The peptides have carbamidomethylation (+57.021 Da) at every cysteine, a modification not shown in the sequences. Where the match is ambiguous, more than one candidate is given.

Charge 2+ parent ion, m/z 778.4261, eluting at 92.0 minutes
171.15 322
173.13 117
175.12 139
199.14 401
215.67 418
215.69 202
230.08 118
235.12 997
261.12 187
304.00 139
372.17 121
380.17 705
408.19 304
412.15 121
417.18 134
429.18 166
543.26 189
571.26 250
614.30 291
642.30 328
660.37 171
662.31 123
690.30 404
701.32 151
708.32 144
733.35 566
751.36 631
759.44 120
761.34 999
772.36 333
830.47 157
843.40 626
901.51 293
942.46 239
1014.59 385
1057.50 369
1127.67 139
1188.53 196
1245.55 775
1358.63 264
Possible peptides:
#1 NDGAAILAAVSNIAQK [fairly confident, 90%]
Error: +0.7 ppm; Bonds covered: 7 of 15; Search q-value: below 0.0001; Stretches of unproven order: N1-D2, G3-A5, S11-K16
What each peak is: 660.37 -> y6, 759.44 -> y7, 830.47 -> y8, 901.51 -> y9, 1014.59 -> y10, 1127.67 -> y11, 230.08 -> b2, 429.18 -> b5, 412.15 -> b5-NH3
Likely co-fragmented peptide: VVIGMDVAASEFYR, charge 2, m/z 778.89; its peaks: 175.12 -> y1, 199.14 -> b2, 614.30 -> y4, 701.32 -> y5, 772.36 -> y6, 843.40 -> y7, 942.46 -> y8, 1057.50 -> y9, 1188.53 -> y10, 1245.55 -> y11

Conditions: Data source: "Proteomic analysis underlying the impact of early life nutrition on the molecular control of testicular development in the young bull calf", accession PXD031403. Species: Bos taurus. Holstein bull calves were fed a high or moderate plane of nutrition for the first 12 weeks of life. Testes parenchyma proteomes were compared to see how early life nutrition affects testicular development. Sample conditions: material: testes parenchyma. Digested with trypsin. Setup: Q Exactive, HCD.